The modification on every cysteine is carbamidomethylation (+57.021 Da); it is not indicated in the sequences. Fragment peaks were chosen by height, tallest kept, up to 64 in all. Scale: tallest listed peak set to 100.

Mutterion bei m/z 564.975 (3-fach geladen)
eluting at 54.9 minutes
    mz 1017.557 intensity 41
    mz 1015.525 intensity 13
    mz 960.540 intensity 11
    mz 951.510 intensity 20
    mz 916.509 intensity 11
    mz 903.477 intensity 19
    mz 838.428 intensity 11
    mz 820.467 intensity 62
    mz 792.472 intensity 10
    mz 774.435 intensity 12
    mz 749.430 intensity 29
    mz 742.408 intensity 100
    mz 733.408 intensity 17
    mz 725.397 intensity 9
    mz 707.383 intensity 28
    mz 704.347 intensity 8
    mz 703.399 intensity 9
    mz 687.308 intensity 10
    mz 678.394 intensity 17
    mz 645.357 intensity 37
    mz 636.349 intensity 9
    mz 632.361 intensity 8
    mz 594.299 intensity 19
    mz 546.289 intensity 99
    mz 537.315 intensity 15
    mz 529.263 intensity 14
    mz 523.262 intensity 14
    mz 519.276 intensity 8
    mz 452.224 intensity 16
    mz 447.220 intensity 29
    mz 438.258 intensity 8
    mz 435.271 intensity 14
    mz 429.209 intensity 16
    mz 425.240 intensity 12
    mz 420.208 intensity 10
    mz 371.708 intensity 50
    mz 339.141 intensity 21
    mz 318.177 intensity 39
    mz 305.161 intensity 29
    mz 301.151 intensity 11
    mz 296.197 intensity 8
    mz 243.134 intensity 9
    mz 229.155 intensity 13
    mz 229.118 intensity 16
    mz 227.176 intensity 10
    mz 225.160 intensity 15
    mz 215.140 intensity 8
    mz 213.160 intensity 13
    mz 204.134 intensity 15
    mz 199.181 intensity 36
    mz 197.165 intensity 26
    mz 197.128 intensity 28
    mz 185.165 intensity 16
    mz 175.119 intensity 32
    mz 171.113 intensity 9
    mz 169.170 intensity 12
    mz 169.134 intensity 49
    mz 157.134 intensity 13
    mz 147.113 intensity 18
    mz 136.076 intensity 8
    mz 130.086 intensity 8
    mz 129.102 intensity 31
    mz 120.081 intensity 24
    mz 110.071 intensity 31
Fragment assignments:
147.113,y1 +K
204.134,y2 +G
318.177,y3 +N
447.220,y4 +E
546.289,y5 +V
645.357,y6 +V
742.408,y7 +P
371.708,y7(2+)
1015.525,y10 +AAM
227.176,b2 +LL
678.394,b6
749.430,b7 +A
820.467,b8 +A
951.510,b9 +M
129.102,y1-18
130.086,y1-17
301.151,y3-17
429.209,y4-18
529.263,y5-17
296.197,b3-18
199.181,a2
792.472,a8
169.134,PV-28 internal
197.128,PV internal
229.118,VE internal
339.141,SNH internal
425.240,PVVE internal
452.224,LSNH internal
110.071,imm. H
Likeliest peptide: LLSNHIAAMPVVENGK [99%]
Modified residues: none | Molecular formula: C74H125N21O22S | Theoretical neutral mass: 1691.9029 Da | Matched intensity: 62% | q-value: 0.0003 | Neutral mass: 1691.903 Da | Stretches of unproven order: S3-I6

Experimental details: Digest: trypsin. Tandem mass spectra were obtained on Orbitrap Exploris 480 by means of HCD fragmentation.